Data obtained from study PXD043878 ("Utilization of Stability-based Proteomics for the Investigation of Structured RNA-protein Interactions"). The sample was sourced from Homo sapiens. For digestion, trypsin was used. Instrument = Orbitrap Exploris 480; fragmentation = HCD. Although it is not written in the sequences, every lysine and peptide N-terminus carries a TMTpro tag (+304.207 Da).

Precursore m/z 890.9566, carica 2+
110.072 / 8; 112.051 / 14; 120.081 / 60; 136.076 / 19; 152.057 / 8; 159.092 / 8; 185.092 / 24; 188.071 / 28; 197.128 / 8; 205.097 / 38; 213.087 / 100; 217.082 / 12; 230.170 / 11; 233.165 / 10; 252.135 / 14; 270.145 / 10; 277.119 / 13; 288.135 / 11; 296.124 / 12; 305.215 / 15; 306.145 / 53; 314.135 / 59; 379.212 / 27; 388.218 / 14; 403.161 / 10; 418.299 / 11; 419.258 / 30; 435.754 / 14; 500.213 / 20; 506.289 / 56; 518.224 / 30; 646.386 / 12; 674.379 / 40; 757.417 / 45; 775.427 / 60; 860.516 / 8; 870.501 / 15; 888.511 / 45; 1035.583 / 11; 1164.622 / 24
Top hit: NSPATLFEVPDTW (prob. 99%)
Theoretical neutral mass: 1779.9004 Da
Mass error: -1.0 ppm
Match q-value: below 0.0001
From protein: Poly(A)-specific ribonuclease PARN (PARN, O95453)
What each peak is: 213.087 is int(PD), 775.427 is b5, 120.081 is immonium F, 314.135 is int(PDT), 506.289 is b2, 306.145 is y2, 757.417 is b5-H2O, 888.511 is b6, 674.379 is b4, 205.097 is y1, 518.224 is y4, 419.258 is b1, 1164.622 is b8, 185.092 is int(SP), 500.213 is y4-H2O, 305.215 is tag ion, 870.501 is b6-H2O, 252.135 is int(PAT-H2O), 277.119 is int(FE), 646.386 is a4, 296.124 is int(PDT-H2O), 217.082 is int(DT), 288.135 is y2-H2O, 1035.583 is b7, 270.145 is int(PAT), 403.161 is y3-H2O, 159.092 is immonium W, 860.516 is a6, 197.128 is int(VP)